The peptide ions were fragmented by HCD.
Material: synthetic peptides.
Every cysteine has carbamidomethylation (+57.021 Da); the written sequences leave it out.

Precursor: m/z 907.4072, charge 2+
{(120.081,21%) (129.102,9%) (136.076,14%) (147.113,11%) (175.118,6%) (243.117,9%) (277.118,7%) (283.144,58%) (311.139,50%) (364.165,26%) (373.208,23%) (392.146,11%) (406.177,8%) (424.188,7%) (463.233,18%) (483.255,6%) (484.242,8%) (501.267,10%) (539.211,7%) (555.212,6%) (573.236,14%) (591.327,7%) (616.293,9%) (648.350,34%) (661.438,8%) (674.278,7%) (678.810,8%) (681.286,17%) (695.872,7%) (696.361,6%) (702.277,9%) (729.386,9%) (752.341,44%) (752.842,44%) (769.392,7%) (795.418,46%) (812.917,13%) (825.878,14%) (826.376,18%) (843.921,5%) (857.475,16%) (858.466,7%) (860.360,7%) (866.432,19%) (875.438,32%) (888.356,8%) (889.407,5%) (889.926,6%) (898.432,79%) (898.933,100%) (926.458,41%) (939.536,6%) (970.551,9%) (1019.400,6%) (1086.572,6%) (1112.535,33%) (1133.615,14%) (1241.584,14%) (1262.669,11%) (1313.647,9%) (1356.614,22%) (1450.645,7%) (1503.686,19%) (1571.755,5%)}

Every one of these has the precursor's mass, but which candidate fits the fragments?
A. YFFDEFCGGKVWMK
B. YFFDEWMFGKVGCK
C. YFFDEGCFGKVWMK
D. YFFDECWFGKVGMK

YFFDEWMFGKVGCK, choice B. How many b and y ions does each candidate match? 11 for A, 20 for B, 11 for C and 11 for D.

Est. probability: 0.99
Matched peaks:
147.113 → y1
364.165 → y3
463.233 → y4
591.327 → y5
648.350 → y6
795.418 → y7
926.458 → y8
1112.535 → y9
1241.584 → y10
1356.614 → y11
678.810 → y11++
1503.686 → y12
752.341 → y12++
825.878 → y13++
311.139 → b2
573.236 → b4
702.277 → b5
888.356 → b6
1019.400 → b7
1450.645 → b11
129.102 → y1-H2O
283.144 → a2
674.278 → a5
860.360 → a6
392.146 → int FDE
539.211 → int FFDE
120.081 → F immonium
136.076 → Y immonium
752.842 → y12++ 13C
826.376 → y13++ 13C